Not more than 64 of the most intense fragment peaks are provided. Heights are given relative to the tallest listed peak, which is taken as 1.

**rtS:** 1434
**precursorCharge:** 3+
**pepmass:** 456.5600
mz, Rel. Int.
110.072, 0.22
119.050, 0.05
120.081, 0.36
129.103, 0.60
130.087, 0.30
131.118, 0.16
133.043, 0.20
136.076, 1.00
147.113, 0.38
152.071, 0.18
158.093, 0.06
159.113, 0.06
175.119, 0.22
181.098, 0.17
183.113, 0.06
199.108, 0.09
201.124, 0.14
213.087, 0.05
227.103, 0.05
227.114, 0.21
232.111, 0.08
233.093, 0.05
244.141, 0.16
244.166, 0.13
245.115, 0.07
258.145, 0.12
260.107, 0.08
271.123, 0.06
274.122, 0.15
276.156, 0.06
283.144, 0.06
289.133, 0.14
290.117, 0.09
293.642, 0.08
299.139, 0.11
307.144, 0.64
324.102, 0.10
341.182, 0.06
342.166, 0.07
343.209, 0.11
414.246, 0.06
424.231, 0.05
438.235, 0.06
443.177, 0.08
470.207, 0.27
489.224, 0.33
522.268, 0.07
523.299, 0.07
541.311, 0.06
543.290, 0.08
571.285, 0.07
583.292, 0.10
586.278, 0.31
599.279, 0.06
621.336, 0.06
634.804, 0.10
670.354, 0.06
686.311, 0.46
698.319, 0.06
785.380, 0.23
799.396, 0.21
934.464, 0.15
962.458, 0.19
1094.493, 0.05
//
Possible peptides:
1) VSRPTEDLYC[+57.0215]K	confident
Modifications: carbamidomethylation on C10; Monoisotopic mass: 1366.6551 Da; Matched intensity: 45%; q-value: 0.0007; Protein match: Laminin subunit alpha-5 (Lama5, Q61001); Taxon: Mus musculus; Neutral mass: 1366.658 Da; Peptide ends: one end was not made by the enzyme; Order not shown by the fragments: S2-R3, P4-T5
Peak identities: 129.10 = y1-18 | 130.09 = y1-17 | 133.04 = C(cam) immonium | 136.08 = Y immonium | 147.11 = y1 | 159.11 = a2 | 289.13 = y2-18 | 290.12 = y2-17 | 307.14 = y2 | 343.21 = b3 | 443.18 = internal PTED | 470.21 = y3 | 522.27 = b9-18^2 | 523.30 = b5-18 | 541.31 = b5 | 583.29 = y4 | 634.80 = y10^2 | 670.35 = b6 | 698.32 = y5 | 785.38 = b7

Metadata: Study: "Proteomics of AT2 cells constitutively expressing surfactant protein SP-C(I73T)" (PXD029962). Derived from Mus musculus. Conditions of this sample: strain: C57BL/6J; material: isolated lung alveolar type 2 cells; genotype: Sftpc I73T knock-in with Emc3 deletion in AT2 cells (I73T/CreERT;Emc3 flox/flox). Protease used: trypsin. How were the spectra acquired? On Q Exactive HF, using HCD.